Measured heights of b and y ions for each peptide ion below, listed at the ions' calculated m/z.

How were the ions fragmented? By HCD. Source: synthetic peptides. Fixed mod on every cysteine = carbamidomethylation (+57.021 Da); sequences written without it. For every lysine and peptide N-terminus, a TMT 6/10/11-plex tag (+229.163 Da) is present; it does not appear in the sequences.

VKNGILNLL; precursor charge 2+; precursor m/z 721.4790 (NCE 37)
(245.186 3%) [y2]
(329.239 4%) [b1]
(429.284 16%) [b4 2+]
(485.826 38%) [b5 2+]
(542.368 36%) [b6 2+]
(585.397 10%) [y5]
(599.390 100%) [b7 2+]
(655.932 17%) [b8 2+]
(686.497 1%) [b2]
(800.539 2%) [b3]
(857.561 4%) [b4]
(970.645 6%) [b5]
(1083.729 3%) [b6]
(1113.719 2%) [y8]
(1197.772 3%) [b7]

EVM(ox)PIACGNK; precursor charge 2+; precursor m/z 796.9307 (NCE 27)
(359.213 66%) [b1]
(376.276 22%) [y1]
(458.281 64%) [b2]
(490.319 6%) [y2]
(494.776 13%) [y7 2+]
(547.340 21%) [y3]
(568.294 7%) [y8 2+]
(605.317 70%) [b3]
(707.371 30%) [y4]
(778.408 58%) [y5]
(815.453 18%) [b5]
(886.491 16%) [b6]
(988.545 100%) [y7]
(1046.521 7%) [b7]
(1135.580 20%) [y8]
(1234.649 15%) [y9]

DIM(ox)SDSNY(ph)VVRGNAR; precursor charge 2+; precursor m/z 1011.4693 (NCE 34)
(175.119 26%) [y1]
(246.156 12%) [y2]
(345.197 100%) [b1]
(360.199 6%) [y3]
(417.220 47%) [y4]
(458.281 47%) [b2]
(573.322 9%) [y5]
(605.317 14%) [b3]
(608.285 14%) [y10 2+]
(665.799 2%) [y11 2+]
(672.390 6%) [y6]
(692.349 4%) [b4]
(709.315 4%) [y12 2+]
(782.832 3%) [y13 2+]
(803.363 3%) [b11 2+]
(807.376 97%) [b5]
(831.873 1%) [b12 2+]
(839.374 36%) [y14 2+]
(888.895 3%) [b13 2+]
(924.413 9%) [b14 2+]
(1008.451 3%) [b7]
(1014.488 3%) [y8]
(1128.531 3%) [y9]
(1215.563 37%) [y10]
(1330.590 3%) [y11]
(1417.622 3%) [y12]